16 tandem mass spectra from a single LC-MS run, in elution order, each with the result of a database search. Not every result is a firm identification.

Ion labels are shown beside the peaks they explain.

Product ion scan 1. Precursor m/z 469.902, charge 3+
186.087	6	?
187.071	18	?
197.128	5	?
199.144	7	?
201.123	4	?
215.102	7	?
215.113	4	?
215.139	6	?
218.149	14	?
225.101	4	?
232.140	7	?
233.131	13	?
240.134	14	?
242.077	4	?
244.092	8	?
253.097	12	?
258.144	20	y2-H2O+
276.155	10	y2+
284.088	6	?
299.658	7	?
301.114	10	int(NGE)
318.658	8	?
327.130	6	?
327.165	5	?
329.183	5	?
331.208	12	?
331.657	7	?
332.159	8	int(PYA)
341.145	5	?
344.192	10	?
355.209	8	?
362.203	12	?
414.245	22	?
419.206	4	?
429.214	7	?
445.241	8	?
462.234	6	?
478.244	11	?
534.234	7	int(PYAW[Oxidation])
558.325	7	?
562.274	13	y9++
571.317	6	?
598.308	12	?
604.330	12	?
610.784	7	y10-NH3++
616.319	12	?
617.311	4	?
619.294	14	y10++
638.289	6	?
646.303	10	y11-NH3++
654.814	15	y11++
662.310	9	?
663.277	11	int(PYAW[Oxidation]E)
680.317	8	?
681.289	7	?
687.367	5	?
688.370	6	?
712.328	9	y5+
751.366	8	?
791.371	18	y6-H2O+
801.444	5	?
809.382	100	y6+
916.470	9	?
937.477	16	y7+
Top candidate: VANGEKPYAW[Oxidation]EK (low)

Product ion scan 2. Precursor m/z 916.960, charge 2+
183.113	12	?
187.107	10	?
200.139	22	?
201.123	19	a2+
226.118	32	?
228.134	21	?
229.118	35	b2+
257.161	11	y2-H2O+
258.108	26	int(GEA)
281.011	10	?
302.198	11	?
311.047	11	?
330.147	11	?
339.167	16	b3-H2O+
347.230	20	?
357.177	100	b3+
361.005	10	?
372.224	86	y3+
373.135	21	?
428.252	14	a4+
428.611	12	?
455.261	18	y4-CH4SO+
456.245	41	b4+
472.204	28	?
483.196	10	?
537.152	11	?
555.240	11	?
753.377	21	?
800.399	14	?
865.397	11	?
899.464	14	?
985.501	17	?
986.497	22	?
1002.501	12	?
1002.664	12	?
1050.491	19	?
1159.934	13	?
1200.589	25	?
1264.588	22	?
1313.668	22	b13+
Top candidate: VEQVIDVSVSGEAM[Oxidation]PQK as its M+1 isotope (low)

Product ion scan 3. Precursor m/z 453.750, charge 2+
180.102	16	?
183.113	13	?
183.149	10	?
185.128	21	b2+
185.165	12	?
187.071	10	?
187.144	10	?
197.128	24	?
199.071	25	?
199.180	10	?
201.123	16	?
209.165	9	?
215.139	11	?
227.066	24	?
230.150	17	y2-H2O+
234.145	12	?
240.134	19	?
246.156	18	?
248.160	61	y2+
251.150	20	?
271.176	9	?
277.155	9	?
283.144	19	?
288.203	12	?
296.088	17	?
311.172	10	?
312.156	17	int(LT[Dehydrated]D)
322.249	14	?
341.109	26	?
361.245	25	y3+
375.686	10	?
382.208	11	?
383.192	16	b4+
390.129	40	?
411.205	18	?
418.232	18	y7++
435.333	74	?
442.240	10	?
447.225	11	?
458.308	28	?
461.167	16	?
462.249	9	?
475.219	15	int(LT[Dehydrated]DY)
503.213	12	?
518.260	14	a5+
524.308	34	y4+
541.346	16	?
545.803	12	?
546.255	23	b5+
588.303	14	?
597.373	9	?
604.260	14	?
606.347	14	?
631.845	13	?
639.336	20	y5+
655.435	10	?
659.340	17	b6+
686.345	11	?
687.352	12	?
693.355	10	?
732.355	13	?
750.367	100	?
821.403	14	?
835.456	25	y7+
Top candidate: ALT[Dehydrated]DYLTK (high)
Explained intensity: 27%

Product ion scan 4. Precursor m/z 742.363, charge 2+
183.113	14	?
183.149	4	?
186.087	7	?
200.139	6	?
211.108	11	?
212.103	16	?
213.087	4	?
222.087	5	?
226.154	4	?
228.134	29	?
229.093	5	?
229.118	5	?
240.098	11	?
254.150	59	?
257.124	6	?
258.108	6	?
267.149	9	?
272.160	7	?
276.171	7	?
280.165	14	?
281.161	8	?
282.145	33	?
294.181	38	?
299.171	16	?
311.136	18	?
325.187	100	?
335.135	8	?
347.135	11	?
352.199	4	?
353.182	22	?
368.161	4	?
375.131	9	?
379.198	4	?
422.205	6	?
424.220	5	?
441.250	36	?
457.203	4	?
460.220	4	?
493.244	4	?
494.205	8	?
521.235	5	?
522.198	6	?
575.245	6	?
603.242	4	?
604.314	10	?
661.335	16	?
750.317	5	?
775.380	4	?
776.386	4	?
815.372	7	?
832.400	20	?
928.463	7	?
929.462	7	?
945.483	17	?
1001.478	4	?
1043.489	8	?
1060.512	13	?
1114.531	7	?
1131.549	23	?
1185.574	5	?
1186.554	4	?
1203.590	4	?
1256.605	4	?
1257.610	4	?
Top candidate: no confident match

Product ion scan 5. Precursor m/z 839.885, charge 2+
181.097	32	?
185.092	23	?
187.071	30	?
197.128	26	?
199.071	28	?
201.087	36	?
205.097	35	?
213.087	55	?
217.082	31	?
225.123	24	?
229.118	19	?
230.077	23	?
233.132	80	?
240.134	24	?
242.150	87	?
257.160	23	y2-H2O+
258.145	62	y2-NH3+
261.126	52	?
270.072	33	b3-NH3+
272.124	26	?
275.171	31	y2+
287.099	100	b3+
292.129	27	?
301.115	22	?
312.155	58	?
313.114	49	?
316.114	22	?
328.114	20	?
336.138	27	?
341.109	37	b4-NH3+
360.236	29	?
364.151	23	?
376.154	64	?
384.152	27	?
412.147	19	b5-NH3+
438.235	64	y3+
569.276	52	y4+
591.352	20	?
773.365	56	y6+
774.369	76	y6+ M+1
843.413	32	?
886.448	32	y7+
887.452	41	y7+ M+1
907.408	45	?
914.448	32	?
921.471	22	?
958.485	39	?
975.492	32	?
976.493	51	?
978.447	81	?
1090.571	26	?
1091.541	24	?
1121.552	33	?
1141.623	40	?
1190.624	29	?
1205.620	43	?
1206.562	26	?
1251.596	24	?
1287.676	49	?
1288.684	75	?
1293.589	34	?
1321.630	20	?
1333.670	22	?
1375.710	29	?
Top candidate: GNDAAEYAIGFMYQK as its M+1 isotope (high)
Explained intensity: 26%

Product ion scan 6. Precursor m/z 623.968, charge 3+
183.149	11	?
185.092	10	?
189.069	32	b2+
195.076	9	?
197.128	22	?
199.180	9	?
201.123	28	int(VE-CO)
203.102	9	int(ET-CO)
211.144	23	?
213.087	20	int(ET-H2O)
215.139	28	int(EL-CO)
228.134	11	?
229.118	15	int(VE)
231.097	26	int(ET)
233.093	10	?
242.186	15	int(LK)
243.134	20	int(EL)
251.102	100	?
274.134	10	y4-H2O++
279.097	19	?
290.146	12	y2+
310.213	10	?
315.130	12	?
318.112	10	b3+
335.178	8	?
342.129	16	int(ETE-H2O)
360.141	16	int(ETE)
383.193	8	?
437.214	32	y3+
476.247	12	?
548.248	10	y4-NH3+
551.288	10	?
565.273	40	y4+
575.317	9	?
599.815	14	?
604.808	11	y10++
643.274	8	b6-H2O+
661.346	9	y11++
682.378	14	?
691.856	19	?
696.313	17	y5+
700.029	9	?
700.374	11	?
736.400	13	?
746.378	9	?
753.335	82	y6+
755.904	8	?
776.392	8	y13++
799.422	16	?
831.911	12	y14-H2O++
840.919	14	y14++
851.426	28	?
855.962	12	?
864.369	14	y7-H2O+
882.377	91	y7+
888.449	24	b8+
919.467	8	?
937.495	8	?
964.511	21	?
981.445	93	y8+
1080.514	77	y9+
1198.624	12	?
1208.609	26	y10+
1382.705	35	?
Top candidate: GMETELKVVEGMQFDR as its M+1 isotope (very high)
Explained intensity: 61%

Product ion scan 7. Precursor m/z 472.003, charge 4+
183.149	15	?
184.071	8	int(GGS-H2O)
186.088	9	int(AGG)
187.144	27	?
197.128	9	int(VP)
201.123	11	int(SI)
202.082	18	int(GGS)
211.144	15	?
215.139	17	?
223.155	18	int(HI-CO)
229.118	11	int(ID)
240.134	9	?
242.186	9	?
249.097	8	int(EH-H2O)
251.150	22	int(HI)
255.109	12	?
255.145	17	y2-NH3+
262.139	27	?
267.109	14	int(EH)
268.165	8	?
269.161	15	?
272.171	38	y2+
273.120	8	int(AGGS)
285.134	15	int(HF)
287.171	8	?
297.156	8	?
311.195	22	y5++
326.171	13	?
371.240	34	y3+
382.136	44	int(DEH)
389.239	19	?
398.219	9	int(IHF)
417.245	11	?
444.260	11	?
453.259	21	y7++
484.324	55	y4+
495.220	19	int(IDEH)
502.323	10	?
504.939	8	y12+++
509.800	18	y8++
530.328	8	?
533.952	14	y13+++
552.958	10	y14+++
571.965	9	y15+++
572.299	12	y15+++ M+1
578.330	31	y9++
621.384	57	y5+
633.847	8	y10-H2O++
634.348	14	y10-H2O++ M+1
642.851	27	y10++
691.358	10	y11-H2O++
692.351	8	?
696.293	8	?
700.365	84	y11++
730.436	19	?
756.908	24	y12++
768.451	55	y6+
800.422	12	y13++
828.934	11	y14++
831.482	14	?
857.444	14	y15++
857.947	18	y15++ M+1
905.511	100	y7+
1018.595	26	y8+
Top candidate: VAGGSIDEHIHFHIVPR as its M+1 isotope (very high)
Explained intensity: 77%

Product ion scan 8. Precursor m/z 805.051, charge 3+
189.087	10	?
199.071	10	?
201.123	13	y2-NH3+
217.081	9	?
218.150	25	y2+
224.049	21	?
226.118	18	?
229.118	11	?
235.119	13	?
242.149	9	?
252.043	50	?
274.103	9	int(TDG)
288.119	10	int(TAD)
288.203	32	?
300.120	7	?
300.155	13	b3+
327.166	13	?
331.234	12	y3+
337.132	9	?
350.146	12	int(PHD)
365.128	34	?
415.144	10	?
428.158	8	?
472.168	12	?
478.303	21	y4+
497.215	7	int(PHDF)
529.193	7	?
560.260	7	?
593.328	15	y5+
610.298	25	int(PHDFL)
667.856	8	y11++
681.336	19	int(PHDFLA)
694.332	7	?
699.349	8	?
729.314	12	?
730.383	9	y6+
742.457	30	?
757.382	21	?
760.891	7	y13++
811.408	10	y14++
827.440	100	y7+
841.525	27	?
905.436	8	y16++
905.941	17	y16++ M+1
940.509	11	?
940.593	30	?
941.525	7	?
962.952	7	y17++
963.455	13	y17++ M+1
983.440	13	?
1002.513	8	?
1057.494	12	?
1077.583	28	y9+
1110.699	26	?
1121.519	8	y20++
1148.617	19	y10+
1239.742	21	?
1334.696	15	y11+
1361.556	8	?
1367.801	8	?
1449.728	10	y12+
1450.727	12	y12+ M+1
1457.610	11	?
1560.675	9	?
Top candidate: AVESTDGMTADWAHLPHDFLAK as its M+1 isotope (very high)
Explained intensity: 45%

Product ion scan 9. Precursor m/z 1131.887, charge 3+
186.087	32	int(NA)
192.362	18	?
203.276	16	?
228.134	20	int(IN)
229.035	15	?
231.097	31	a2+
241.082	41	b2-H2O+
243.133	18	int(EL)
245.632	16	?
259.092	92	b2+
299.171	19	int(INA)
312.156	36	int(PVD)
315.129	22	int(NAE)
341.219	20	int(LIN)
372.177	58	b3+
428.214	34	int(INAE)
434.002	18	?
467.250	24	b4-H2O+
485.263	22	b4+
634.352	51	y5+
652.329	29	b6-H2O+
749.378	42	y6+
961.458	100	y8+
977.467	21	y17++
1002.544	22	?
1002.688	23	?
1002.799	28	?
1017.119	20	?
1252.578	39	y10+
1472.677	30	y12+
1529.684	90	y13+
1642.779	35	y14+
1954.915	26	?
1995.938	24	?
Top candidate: EELINAELIAAQGSPVDIGGYYQPDDEKTTR as its M+1 isotope (high)
Explained intensity: 80%

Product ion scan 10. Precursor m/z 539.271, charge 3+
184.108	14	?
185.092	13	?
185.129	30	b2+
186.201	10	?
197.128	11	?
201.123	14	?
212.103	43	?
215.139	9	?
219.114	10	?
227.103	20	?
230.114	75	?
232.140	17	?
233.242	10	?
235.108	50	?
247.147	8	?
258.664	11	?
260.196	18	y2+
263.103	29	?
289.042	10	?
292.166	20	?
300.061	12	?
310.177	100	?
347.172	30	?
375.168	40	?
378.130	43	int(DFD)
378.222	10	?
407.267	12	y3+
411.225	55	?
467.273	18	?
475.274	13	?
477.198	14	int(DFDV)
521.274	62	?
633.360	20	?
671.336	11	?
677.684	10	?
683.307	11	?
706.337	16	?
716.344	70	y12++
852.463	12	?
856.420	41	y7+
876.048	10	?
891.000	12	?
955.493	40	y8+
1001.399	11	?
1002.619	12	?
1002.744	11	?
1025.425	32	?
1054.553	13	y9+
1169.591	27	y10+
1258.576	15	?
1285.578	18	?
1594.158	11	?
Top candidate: AIDFDVVSNPEFLK plus a sodium ion in place of a proton (+21.982 Da), site not determined (high)

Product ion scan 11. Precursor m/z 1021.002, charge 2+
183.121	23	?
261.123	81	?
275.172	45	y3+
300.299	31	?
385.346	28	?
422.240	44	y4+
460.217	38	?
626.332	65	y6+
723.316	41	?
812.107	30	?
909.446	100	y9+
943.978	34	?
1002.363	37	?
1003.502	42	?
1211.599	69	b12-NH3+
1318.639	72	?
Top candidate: LAASMQIDGPFPADGFFGAK as its M+1 isotope (low)

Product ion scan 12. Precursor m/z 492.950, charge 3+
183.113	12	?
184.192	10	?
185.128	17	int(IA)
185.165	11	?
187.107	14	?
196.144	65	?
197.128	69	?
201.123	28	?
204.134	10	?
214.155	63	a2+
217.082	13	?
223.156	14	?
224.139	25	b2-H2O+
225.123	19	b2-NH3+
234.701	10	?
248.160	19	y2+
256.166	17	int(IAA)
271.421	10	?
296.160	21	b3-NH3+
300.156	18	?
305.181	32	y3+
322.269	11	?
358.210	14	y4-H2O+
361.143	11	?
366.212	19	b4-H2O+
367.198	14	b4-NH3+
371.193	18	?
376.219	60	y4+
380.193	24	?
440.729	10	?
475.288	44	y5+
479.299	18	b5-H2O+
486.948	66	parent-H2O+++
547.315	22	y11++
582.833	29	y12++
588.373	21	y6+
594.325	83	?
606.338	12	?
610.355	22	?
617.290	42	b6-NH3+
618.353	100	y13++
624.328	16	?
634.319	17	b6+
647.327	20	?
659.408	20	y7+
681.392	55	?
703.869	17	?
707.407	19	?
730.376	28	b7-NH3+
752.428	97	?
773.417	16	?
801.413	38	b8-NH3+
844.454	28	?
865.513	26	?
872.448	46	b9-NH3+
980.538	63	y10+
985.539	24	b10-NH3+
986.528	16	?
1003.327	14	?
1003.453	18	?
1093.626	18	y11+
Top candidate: QIAALDIAALVAGTK with a sodium ion in place of a proton (+21.982 Da); the site is not settled (high)

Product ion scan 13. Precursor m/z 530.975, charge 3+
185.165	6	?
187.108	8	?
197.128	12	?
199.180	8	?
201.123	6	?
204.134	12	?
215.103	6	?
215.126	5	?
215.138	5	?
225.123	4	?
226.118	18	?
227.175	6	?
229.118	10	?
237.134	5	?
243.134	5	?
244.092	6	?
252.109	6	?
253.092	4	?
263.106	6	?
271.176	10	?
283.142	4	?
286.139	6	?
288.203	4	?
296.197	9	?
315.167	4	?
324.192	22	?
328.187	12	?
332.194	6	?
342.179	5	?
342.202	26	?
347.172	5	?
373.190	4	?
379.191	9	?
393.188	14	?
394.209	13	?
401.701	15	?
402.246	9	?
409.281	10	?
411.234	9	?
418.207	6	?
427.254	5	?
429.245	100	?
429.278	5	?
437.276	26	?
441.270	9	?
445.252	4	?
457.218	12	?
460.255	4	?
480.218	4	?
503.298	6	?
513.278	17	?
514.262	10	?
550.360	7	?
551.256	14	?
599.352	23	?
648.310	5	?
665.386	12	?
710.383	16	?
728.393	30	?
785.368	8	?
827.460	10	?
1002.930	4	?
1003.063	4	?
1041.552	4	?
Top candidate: unknown

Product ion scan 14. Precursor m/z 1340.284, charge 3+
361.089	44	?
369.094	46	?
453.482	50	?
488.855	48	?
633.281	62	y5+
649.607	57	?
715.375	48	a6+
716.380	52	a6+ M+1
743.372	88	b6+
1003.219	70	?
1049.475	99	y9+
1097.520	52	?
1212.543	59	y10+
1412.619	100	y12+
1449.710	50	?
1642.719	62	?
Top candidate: ISYEIHPEFELKDFSEYTFTQAEYTISDEDVDR as its M+2 isotope (low)

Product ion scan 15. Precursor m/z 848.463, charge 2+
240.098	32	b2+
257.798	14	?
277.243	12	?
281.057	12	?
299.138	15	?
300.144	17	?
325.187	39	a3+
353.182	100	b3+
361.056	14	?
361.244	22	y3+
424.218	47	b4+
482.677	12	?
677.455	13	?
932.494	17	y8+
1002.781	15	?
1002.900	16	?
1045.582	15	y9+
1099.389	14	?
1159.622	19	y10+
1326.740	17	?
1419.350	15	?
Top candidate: [Glu->pyro-Glu]-EQIALNIEDDVLTIK (moderate)

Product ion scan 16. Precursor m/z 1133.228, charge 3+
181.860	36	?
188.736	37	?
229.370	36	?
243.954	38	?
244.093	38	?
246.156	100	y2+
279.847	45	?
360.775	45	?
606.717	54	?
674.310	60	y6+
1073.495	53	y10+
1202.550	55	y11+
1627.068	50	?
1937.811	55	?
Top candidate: AINSYNSVTSQPVTLVYMLLEGINDSPEDAR as its M+1 isotope (low)

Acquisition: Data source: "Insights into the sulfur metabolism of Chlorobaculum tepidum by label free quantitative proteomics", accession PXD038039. Species of origin: Chlorobaculum tepidum TLS. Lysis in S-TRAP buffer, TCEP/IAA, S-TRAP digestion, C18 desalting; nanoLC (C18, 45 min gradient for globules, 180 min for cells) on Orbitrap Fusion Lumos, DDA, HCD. Sample details: material: whole cell lysate; time: 20 hours post incubation. The protease used was trypsin. MS/MS fragmentation: HCD.